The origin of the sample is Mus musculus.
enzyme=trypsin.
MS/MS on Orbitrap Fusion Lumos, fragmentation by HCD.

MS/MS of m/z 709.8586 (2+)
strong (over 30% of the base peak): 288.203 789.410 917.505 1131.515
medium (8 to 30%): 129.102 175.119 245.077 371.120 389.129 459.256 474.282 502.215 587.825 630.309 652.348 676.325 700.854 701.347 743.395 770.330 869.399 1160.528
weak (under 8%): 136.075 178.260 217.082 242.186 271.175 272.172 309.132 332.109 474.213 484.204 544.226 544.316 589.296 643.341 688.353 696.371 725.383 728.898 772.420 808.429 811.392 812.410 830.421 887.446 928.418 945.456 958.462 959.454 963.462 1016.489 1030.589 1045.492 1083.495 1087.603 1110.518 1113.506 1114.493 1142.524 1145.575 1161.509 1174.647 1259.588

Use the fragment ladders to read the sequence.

The precursor, m/z 709.8586 with charge state 2+, has neutral mass 1417.703 Da.

y ladder, starting at 19.018 for water plus a proton, read from the C-terminus:
y1 175.119: +156.101 = R
y2 288.203: +113.084 = L/I
y? 589.296: +301.093 = tentatively D + W, order unknown
y? 676.325: +87.029 = S
y? 789.410: +113.085 = L/I
y? 917.505: +128.095 = K
y? 1030.589: +113.084 = L/I
y? 1087.603: +57.014 = G
y? 1174.647: +87.044 = S
Taking the last y ion from MH+ leaves 244.06 = tentatively D + E, order unknown

The b ions, taken from the N-terminus, build up from a proton (1.007):
b2 245.077: +244.070 = tentatively D + E, or M(+15.99) + P, order unknown
b3 332.109: +87.032 = S
b4 389.129: +57.020 = G
b5 502.215: +113.086 = L/I
b6 630.309: +128.094 = K
b7 743.395: +113.086 = L/I
b8 830.421: +87.026 = S
b9 945.456: +115.035 = D
b10 1016.489: +71.033 = A
b11 1131.515: +115.026 = D
Remainder from the last b ion to MH+ minus water: 269.18 = tentatively L/I + R, order unknown

Combined: (244.070 Da)SGLKLSDADLR. These steps give only the mass of each gap. Read L as L or I.

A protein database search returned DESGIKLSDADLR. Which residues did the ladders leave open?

Gap 244.070 -> DE (244.070)
The whole peptide comes to 1417.705 Da, against 1417.703 measured.

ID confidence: confident, 99%
Peaks accounted for:
175.119	y1 +R
288.203	y2 +L
589.296	y5 +DAD
676.325	y6 +S
789.410	y7 +L
917.505	y8 +K
459.256	y8 2+
1030.589	y9 +I
1087.603	y10 +G
544.316	y10 2+
1174.647	y11 +S
587.825	y11 2+
652.348	y12 2+ +E
245.077	b2 +DE
332.109	b3 +S
389.129	b4 +G
502.215	b5 +I
630.309	b6 +K
743.395	b7 +L
830.421	b8 +S
945.456	b9 +D
1016.489	b10 +A
1131.515	b11 +D
271.175	y2-NH3
643.341	y12-H2O 2+
371.120	b4-H2O
484.204	b5-H2O
725.383	b7-H2O
812.410	b8-H2O
928.418	b9-NH3
1113.506	b11-H2O
1114.493	b11-NH3
217.082	a2
700.854	parent-H2O 2+
701.347	parent-NH3 2+
242.186	IK internal
Apparently also in the isolation window: REEEPEVVDSFDTERYK (3+), giving y5 696.371, b6 770.330, y6 811.392, b7 869.399, y7 958.462, y8 1045.492, b9 1083.495, y9 1160.528, y10 1259.588